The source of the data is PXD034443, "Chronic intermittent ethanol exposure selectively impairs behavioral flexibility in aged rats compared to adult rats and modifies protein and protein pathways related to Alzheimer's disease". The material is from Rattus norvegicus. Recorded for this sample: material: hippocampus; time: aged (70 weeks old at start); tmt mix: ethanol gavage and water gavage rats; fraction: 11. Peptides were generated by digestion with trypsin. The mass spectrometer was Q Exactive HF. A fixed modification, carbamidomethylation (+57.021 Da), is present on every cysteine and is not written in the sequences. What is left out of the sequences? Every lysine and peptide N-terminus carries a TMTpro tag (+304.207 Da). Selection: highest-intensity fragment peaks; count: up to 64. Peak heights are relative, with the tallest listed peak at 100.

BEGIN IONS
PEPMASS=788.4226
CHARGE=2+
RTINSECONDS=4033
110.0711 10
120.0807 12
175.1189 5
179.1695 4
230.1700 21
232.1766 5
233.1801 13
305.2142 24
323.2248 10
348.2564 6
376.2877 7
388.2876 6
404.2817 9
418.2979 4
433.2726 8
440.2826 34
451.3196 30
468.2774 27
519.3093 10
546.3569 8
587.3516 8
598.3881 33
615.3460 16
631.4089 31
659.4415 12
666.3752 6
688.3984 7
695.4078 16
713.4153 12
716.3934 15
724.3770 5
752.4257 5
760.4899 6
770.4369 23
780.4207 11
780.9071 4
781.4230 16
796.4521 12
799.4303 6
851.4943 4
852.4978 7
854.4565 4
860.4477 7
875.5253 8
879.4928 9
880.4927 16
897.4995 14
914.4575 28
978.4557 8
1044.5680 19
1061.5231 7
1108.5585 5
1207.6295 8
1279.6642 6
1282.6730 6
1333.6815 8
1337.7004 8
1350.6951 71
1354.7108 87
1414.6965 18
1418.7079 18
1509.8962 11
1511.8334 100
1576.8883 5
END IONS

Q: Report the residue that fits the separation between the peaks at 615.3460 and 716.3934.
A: The peaks are 101.0474 apart, matching threonine (T) with residue mass 101.0477.

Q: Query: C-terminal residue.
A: Lysine, K.

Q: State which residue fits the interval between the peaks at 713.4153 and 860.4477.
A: Taking the difference yields 147.0324, in agreement with methionine (M) with oxidation, residue mass 147.0354.

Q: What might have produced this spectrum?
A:
1. YFTM[+15.9949]DFK (confidence 99%)

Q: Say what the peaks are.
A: 451.3196 (y1) | 598.3881 (y2) | 713.4153 (y3) | 860.4477 (y4) | 1108.5585 (y6) | 468.2774 (b1) | 615.3460 (b2) | 716.3934 (b3) | 978.4557 (b5) | 695.4078 (y3-H2O) | 796.4521 (y4-CH4SO) | 897.4995 (y5-CH4SO) | 1044.5680 (y6-CH4SO) | 799.4303 (b4-CH4SO) | 914.4575 (b5-CH4SO) | 1061.5231 (b6-CH4SO) | 440.2826 (a1) | 587.3516 (a2) | 688.3984 (a3) | 120.0807 (Imm-F) | 305.2142 (tag ion)

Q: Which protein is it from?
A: Pituitary adenylate cyclase-activating polypeptide type I receptor (Adcyap1r1, P32215), residues 478 to 484.

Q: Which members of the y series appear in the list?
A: y1, y2, y3, y4 and y6.